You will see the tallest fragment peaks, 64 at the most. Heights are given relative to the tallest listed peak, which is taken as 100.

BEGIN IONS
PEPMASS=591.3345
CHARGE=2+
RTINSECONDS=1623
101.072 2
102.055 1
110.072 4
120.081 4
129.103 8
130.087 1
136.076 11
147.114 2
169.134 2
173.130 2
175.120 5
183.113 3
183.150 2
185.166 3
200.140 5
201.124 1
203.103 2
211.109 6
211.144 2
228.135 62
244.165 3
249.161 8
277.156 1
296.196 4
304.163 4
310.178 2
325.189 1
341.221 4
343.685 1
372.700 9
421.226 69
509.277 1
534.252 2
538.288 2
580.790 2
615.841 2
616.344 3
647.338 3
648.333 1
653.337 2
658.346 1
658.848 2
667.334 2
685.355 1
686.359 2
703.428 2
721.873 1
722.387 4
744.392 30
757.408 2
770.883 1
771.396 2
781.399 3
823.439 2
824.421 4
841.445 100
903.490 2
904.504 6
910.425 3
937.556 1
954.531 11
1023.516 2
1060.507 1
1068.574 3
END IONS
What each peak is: 175.120 y1 +R; 304.163 y2 +E; 534.252 y4 +TE; 647.338 y5 +L; 744.392 y6 +P; 372.700 y6++; 841.445 y7 +P; 421.226 y7++; 954.531 y8 +I; 1068.574 y9 +N; 228.135 b2 +IN; 341.221 b3 +I; 823.439 y7-H2O; 824.421 y7-NH3; 211.109 b2-NH3; 200.140 a2; 183.150 IP-CO internal; 211.144 IP internal; 325.189 NIP internal; 538.288 PPLTE internal; 667.334 PPLTEE internal; 102.055 imm. E
Call: INIPPLTEER
Estimated confidence: confident, 99%
Modifications: none | Calculated mass: 1180.6452 Da | Intensity explained: 75% | Cleavages seen: 8 of 9 | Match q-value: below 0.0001 | Protein match: Ribosome-recycling factor (frr, Q72DQ9) | Location: 101-110 | Organism: Nitratidesulfovibrio vulgaris | Residues whose order the peaks leave open: T7-E8

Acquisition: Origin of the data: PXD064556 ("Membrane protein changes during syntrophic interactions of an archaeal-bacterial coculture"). The study's record names Nitratidesulfovibrio vulgaris str. Hildenborough and Methanococcus maripaludis S2. Conditions of this sample: material: whole cells; medium: CCMA medium, anaerobic, 37 °C; time: stationary phase. Peptides were produced with trypsin as the protease. These are HCD spectra acquired on Orbitrap Exploris 480.